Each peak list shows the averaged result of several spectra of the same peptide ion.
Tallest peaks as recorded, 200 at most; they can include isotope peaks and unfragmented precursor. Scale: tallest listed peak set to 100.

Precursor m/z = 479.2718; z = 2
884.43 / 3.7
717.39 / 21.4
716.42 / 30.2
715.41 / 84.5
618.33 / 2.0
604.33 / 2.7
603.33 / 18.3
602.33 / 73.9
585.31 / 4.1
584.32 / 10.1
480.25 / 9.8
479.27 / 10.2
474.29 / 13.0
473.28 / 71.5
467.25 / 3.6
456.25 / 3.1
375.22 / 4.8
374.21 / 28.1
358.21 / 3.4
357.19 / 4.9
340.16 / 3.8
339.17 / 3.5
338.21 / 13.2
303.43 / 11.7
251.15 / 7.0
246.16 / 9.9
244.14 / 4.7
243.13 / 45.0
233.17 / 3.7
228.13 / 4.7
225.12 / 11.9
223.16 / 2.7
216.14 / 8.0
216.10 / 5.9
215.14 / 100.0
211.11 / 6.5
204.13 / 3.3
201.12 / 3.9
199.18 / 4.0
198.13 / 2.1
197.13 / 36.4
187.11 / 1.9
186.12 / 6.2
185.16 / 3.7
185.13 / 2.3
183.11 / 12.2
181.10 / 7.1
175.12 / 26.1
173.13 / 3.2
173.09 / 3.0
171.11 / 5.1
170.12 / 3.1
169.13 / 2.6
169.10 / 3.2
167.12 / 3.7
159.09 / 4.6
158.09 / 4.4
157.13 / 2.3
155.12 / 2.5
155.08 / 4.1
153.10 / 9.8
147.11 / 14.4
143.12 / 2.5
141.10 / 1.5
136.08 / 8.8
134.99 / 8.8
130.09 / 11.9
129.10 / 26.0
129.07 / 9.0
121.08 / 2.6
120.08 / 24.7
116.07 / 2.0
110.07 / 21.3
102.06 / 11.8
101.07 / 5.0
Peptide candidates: {"EILEVQAR": "firm, 99%"}
Mods: none | Bonds covered: 6 of 7 | Order not fixed by the main ion series: E1-I2
Peak identities: 175.12 = y1; 246.16 = y2; 374.21 = y3; 473.28 = y4; 602.33 = y5; 715.41 = y6; 358.21 = y6^2+; 243.13 = b2; 158.09 = y1-NH3; 357.19 = y3-NH3; 456.25 = y4-NH3; 225.12 = b2-H2O; 338.21 = b3-H2O; 467.25 = b4-H2O; 102.06 = a1; 215.14 = a2; 479.27 = parent^2+; 228.13 = internal-VQ; 101.07 = imm. Q; 216.14 = a2 iso1; 244.14 = b2 iso1; 375.22 = y3 iso1; 474.29 = y4 iso1; 603.33 = y5 iso1; 604.33 = y5 iso2; 716.42 = y6 iso1

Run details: Source organism: Escherichia coli. The fragments were produced by HCD.